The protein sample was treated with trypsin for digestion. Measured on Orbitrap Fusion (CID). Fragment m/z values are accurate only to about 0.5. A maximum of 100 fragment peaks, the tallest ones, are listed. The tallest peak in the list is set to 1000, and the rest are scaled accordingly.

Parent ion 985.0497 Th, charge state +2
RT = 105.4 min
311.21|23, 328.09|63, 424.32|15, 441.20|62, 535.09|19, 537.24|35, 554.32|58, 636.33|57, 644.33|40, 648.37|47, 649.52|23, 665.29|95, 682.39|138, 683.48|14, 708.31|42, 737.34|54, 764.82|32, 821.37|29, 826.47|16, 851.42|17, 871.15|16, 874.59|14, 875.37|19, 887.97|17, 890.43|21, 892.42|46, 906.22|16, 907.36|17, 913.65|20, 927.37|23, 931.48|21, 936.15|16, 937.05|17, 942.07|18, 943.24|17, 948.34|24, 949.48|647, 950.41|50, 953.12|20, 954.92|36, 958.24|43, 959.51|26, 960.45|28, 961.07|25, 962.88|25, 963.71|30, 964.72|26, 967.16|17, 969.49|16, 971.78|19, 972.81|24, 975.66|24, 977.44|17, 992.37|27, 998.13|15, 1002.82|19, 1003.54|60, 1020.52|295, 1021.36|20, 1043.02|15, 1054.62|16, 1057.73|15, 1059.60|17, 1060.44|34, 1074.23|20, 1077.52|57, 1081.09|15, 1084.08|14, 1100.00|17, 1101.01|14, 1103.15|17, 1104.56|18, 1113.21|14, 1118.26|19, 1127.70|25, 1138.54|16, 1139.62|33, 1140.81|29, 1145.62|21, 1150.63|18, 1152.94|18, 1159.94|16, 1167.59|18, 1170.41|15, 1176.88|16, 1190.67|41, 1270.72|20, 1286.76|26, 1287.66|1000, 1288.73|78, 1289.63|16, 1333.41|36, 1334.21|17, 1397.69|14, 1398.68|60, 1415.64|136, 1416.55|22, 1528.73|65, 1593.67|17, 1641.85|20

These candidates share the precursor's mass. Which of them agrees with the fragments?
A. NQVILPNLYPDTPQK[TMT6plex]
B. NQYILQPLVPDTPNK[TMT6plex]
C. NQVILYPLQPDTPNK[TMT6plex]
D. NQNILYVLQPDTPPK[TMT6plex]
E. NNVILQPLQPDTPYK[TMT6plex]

Selected: E, NNVILQPLQPDTPYK[TMT6plex].

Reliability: 0.99
Ion assignments:
mz,ion
311.21,b3-NH3+
328.09,b3+
441.20,b4+
537.24,b5-NH3+
554.32,b5+
636.33,y3+
644.33,y9++
665.29,b6-NH3+
682.39,b6+
683.48,b6+ isotope
708.31,y10++
737.34,y4+
764.82,y11++
821.37,y12++
892.42,b8+
931.48,y6-H2O+
949.48,y6+
950.41,y6+ isotope
1003.54,b9-NH3+
1020.52,b9+
1021.36,b9+ isotope
1060.44,y7-NH3+
1077.52,y7+
1190.67,y8+
1270.72,y9-NH3+
1287.66,y9+
1288.73,y9+ isotope
1398.68,y10-NH3+
1415.64,y10+
1416.55,y10+ isotope
1528.73,y11+
1641.85,y12+